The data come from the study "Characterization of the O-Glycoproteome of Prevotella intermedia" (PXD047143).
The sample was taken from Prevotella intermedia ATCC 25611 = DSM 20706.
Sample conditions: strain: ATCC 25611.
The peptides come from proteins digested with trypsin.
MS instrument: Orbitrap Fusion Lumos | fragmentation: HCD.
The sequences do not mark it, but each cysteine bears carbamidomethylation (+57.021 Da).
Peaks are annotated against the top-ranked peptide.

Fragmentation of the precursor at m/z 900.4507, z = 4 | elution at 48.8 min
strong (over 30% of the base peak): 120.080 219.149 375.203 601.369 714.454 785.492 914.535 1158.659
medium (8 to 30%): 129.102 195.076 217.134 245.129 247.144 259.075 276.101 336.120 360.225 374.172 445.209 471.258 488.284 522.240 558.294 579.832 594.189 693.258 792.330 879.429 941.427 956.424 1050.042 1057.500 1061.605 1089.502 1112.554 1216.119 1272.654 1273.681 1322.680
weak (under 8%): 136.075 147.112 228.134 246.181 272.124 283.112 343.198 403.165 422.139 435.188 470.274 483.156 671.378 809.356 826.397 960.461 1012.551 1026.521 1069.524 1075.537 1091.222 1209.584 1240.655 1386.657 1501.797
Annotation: 147.112 is y1 +K, 246.181 is y2 +V, 360.225 is y3 +N, 488.284 is y4 +Q, 601.369 is y5 +I, 714.454 is y6 +I, 785.492 is y7 +A, 914.535 is y8 +E, 1061.605 is y9 +F, 1158.659 is y10 +P, 579.832 is y10(2+), 1273.681 is y11 +D, 1501.797 is y13 +DI, 1050.042 is y18(2+), 1216.119 is y21(2+) +GM[+15.9949]K, 1272.654 is y22(2+) +L, 1026.521 is y27(3+), 1075.537 is y28(3+) +M[+15.9949], 247.144 is b2 +FV, 375.203 is b3 +Q, 522.240 is b4 +M[+15.9949], 956.424 is b8, 129.102 is y1-H2O, 343.198 is y3-NH3, 470.274 is y4-H2O, 471.258 is y4-NH3, 1240.655 is y22-CH4SO(2+), 219.149 is a2, 217.134 is PF-CO internal, 228.134 is VQ internal, 245.129 is PF internal, 272.124 is GDV internal, 276.101 is QM[+15.9949] internal, 336.120 is YGD internal, 374.172 is PFE internal, 435.188 is YGDV internal, 445.209 is PFEA internal, 483.156 is M[+15.9949]YGD internal, 558.294 is PFEAI internal, 671.378 is PFEAII internal, 120.080 is immonium F, 136.075 is immonium Y
Possible identities:
#1 FVQM[+15.9949]YGDVVLGM[+15.9949]KPENKEDIDPFEAIIQNVK, confident, 99%
Mods: oxidation on M4 and oxidation on M12
Formula: C161H252N38O51S2
Precursor mass error: +0.1 ppm
Intensity explained: 81%
Bonds covered: 19 of 30
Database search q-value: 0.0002
Observed mass: 3597.774 Da
Order taken from the database: F1-V2, Y5-V8, G11-K13, P14-E18, D19-I20